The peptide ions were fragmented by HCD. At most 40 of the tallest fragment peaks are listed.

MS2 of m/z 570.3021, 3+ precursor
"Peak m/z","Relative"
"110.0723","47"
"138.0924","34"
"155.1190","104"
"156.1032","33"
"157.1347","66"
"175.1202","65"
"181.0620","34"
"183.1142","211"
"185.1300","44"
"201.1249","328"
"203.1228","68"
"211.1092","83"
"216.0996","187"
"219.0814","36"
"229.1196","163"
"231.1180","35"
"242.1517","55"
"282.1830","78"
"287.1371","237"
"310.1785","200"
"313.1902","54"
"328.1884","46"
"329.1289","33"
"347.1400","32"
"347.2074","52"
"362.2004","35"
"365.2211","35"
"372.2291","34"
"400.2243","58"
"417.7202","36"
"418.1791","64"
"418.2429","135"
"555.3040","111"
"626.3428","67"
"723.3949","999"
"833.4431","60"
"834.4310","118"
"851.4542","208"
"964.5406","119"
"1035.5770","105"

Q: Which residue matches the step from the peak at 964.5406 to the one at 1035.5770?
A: A residue mass of 71.0371, that of alanine (A), matches the observed gap of 71.0364.

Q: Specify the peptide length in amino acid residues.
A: Its length is 16 residues.

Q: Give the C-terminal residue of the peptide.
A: Arginine (R)

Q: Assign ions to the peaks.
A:
- 175.1202: y_1
- 347.2074: y_3
- 418.2429: y_4
- 555.3040: y_5
- 626.3428: y_6
- 723.3949: y_7
- 362.2004: y_7^2+
- 851.4542: y_8
- 964.5406: y_9
- 1035.5770: y_10
- 229.1196: b_2
- 328.1884: b_3
- 833.4431: y_8-H2O
- 834.4310: y_8-NH3
- 417.7202: y_8-NH3^2+
- 211.1092: b_2-H2O
- 310.1785: b_3-H2O
- 201.1249: a_2
- 157.1347: int AI-CO
- 185.1300: int AI
- 203.1228: int VM-CO
- 216.0996: int SQ
- 219.0814: int MS
- 231.1180: int VM
- 242.1517: int IQ
- 287.1371: int SQA
- 313.1902: int QAI
- 329.1289: int MSQ-H2O
- 347.1400: int MSQ
- 400.2243: int SQAI
- 418.1791: int MSQA
- 110.0723: immonium H

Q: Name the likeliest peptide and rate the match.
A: EVVMSQAIQPAHATAR
Confidence in the match: very strong, 99%